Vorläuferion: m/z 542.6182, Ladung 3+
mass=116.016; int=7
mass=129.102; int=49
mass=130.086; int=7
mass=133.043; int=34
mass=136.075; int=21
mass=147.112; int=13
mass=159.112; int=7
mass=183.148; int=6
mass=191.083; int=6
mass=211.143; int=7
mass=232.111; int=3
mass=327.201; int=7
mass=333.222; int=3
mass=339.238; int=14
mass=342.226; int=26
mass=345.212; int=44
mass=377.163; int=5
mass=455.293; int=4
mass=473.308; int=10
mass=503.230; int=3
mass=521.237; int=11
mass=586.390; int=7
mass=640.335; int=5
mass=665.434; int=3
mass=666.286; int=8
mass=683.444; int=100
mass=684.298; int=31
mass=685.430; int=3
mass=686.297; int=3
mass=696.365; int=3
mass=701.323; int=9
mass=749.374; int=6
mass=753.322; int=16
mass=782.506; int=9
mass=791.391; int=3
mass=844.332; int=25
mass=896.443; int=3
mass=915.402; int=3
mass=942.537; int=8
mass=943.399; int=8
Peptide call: KSMSSYC(+57.02)VPLKPTK (99%)
PTMs: carbamidomethylation on C7
Formula: C71H120N18O21S2
Calculated mass: 1624.8317 Da
Matched intensity: 88%
Backbone bonds with an ion: 10 of 13
Order taken from the database: S2-M3, P12-T13
Annotation: y6 683.444; y1-H2O 129.102; y3 345.212; immonium C(cam) 133.043; b6 684.298; y6²⁺ 342.226; b7 844.332; immonium Y 136.075; int PLK 339.238; y1 147.112; b5 521.237; y4 473.308; y7 782.506; y8 942.537; b8 943.399; b6-H2O 666.286; y3-H2O 327.201; y5 586.390; int PL 211.143; y1-NH3 130.086; y13²⁺ 749.374; int PL-CO 183.148; y11²⁺ 640.335; y4-H2O 455.293; y6-H2O 665.434; b5-H2O 503.230; a8 915.402; y6-H2O²⁺ 333.222

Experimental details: Sample organism: Nasonia vitripennis. The digesting enzyme was trypsin. Note that the instrument was Q Exactive HF.